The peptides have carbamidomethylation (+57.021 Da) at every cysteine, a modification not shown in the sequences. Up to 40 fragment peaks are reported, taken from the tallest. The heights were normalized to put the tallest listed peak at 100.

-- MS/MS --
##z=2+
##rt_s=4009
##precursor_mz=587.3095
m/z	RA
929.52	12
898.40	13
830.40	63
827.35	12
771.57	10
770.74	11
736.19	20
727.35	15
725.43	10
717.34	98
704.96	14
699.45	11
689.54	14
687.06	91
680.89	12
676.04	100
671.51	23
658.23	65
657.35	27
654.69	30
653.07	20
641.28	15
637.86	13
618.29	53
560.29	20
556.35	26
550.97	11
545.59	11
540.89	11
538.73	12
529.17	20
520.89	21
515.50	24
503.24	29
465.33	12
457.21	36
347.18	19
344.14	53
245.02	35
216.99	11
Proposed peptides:
  DEVIVDGVATR 99%
PTMs: none
Formula: C49H84N14O19
Matched intensity: 43%
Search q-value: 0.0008
Source protein: Eukaryotic translation initiation factor 3 subunit C (nip1, O14164)
Protein positions: 303-313
Organism: Schizosaccharomyces pombe
Precursor neutral mass: 1172.604 Da
Order taken from the database: D1-E2, G7-V8, T10-R11
Peak labels: {"a2": 216.99, "b2": 245.02, "b3": 344.14, "y3": 347.18, "b4": 457.21, "y9^2": 465.33, "y5": 503.24, "b5": 556.35, "y6": 618.29, "y7": 717.34, "b8": 827.35, "y8": 830.40, "b9": 898.40, "y9": 929.52}

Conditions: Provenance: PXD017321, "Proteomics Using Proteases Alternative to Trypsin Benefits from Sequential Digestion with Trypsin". This sample is of Schizosaccharomyces pombe OY26 origin. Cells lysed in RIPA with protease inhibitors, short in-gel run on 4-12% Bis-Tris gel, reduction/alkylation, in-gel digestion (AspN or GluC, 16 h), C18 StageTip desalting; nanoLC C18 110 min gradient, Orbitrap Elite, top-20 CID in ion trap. Sample conditions: strain: oy26; material: whole cell lysate; extract: in-gel digest with AspN. Digestion enzyme: Asp-N. The spectra come from LTQ Orbitrap Elite, and fragmentation was by CID. Fragments were measured at unit resolution, so match them within 0.5 m/z.